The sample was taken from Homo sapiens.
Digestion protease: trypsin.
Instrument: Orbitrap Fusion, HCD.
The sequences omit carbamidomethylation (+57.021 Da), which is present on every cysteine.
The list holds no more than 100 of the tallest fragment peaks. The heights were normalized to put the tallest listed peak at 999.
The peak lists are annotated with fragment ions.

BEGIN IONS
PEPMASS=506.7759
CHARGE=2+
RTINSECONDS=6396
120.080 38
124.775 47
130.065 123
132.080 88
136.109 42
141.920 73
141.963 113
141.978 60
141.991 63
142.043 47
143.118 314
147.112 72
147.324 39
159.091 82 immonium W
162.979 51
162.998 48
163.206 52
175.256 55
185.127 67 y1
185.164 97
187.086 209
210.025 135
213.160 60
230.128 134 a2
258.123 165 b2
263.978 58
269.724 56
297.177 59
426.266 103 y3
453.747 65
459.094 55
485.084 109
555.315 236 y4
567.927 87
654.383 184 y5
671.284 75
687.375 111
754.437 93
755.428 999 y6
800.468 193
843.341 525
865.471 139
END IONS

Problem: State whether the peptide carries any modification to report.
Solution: Yes, it is modified: a heavy SILAC label on R8.

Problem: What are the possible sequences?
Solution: AWTVEQLR(+10), probability 99%

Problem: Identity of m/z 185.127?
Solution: At m/z 185.127 the ion is y1, which denotes the last residue (R), charge 1+.

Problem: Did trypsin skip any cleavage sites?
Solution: No.